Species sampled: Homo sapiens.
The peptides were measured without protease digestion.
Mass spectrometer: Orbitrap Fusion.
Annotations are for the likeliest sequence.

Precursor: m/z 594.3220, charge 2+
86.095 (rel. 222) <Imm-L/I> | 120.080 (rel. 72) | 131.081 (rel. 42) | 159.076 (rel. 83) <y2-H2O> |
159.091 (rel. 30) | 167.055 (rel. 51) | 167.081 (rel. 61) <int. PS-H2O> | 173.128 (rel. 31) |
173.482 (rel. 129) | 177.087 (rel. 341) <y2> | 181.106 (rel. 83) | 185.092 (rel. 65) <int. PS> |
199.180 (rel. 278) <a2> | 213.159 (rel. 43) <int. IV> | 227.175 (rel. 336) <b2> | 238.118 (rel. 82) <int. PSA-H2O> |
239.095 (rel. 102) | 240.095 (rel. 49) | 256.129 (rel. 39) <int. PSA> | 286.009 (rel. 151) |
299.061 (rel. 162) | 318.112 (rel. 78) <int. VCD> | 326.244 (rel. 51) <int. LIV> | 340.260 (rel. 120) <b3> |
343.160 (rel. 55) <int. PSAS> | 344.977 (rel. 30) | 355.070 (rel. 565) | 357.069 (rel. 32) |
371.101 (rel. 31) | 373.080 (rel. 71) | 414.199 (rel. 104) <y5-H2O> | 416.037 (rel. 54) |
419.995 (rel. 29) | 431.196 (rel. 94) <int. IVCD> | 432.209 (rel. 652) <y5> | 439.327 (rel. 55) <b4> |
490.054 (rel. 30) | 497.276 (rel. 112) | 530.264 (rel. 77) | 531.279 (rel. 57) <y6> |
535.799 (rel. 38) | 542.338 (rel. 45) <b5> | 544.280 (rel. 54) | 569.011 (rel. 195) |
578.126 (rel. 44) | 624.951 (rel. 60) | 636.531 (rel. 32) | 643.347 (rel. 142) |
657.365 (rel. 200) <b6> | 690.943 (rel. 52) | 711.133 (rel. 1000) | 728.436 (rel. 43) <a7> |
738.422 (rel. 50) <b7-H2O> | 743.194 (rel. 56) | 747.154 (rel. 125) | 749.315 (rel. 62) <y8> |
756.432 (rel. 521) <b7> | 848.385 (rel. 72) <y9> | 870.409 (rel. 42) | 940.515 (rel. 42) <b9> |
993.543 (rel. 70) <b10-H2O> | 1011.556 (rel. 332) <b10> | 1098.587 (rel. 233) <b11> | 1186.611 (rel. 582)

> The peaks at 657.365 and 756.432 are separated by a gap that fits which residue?
The two peaks differ by 99.067; this matches valine (V), residue mass 99.068.

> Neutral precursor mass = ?
By the relation M = (m/z − 1.00728) × 2, M is 1186.629 Da.

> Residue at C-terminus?
Residue: alanine (A).

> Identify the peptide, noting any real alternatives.
LLIVCDVPSASA (99%)

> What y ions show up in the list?
y2, y5, y6, y8 and y9.